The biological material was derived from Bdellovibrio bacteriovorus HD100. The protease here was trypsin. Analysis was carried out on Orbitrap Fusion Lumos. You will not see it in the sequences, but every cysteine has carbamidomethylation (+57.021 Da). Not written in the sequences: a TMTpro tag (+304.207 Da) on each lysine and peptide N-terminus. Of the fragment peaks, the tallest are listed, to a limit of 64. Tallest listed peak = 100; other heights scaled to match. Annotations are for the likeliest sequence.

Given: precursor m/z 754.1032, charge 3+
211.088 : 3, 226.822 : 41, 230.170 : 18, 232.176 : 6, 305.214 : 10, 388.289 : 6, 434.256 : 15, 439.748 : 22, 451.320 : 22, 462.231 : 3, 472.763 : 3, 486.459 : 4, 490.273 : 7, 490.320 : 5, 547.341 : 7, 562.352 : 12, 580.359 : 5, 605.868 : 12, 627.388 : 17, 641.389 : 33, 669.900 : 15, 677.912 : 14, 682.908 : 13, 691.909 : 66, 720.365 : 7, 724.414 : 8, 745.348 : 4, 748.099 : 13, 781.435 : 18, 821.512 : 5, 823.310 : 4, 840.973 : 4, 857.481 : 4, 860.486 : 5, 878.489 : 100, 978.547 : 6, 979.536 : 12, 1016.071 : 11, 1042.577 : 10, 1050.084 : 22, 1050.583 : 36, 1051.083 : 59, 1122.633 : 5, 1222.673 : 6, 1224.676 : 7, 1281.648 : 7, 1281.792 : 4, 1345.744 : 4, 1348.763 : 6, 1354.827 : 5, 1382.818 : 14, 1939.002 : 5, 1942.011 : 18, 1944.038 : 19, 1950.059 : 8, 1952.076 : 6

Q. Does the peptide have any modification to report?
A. Nope.

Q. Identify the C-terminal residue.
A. Lysine, written K.

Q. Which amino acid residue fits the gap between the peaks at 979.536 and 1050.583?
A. Taking the difference yields 71.047, in agreement with alanine (A), residue mass 71.037.

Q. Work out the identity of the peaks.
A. 451.320 is y1 +K, 580.359 is y2 +E, 724.414 is y4 +GS, 781.435 is y5 +G, 878.489 is y6 +P, 439.748 is y6^2, 979.536 is y7 +T, 490.273 is y7^2, 1050.583 is y8 +A, 1281.648 is y11 +GSS, 857.481 is y12^2 +K, 434.256 is b1 +E, 547.341 is b2 +I, 490.320 is b3^2 +K, 562.352 is b5^2 +GS, 605.868 is b6^2 +S, 641.389 is b7^2 +A, 1382.818 is b8 +T, 691.909 is b8^2, 840.973 is b12^2, 860.486 is y6-H2O, 682.908 is b8-H2O^2, 748.099 is precursor-H2O^3, 305.214 is tag ion

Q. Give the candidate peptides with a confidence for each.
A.
  EIKGSSATPGGSEK - very strong, 99%

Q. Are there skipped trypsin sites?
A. 1 (after K3).

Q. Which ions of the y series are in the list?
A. y1, y2, y4, y5, y6, y7, y8, y11 and y12.